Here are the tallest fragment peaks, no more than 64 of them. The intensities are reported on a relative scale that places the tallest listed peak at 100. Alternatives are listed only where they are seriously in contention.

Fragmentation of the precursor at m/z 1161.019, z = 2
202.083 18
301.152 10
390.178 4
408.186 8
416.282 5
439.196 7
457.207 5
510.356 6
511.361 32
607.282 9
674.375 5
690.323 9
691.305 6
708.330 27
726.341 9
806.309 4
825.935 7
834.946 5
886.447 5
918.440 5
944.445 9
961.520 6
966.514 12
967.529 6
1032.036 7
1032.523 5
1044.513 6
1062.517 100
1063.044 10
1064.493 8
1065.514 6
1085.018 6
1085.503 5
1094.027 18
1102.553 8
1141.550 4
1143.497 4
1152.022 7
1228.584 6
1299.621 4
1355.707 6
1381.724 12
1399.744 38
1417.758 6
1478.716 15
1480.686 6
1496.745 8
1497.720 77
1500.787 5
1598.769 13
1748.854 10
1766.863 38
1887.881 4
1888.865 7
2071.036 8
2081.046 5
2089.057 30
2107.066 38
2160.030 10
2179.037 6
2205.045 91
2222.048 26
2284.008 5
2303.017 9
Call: SNVSS(ph)PATPTASSSSSTT(ph)PTR(+6)K(+4) (0.45) / SNVSS(ph)PATPTASSSSS(ph)TTPTR(+6)K(+4) (0.15) / SNVSS(ph)PATPTASSSS(ph)STTPTR(+6)K(+4) (0.10) / SNVSS(ph)PATPTASSSSST(ph)TPTR(+6)K(+4) (0.10)
Too few site-determining ions to place the modification firmly.
Precursor neutral mass: 2320.023 Da
Fragment ions, taking the likeliest candidate: 511.361 [y4], 1141.550 [y10], 1228.584 [y11], 1299.621 [y12], 1497.720 [y14], 1598.769 [y15], 1766.863 [y17], 202.083 [b2], 301.152 [b3], 1399.744 [y14-H3PO4], 1480.686 [y14-NH3], 1500.787 [y15-H3PO4], 1748.854 [y17-H2O], 834.946 [y17-H3PO4(2+)], 918.440 [y18-H3PO4(2+)], 457.207 [b5-H3PO4], 726.341 [b8-H3PO4], 806.309 [b8-H2O], 1152.022 [p-H2O(2+)]

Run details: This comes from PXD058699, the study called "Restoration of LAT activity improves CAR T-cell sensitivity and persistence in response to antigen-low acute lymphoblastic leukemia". The origin of the sample is Homo sapiens. Cleaved with trypsin. The spectra were recorded on Q Exactive HF-X. Fragments with a clear isotope pattern were recalculated as singly charged ions.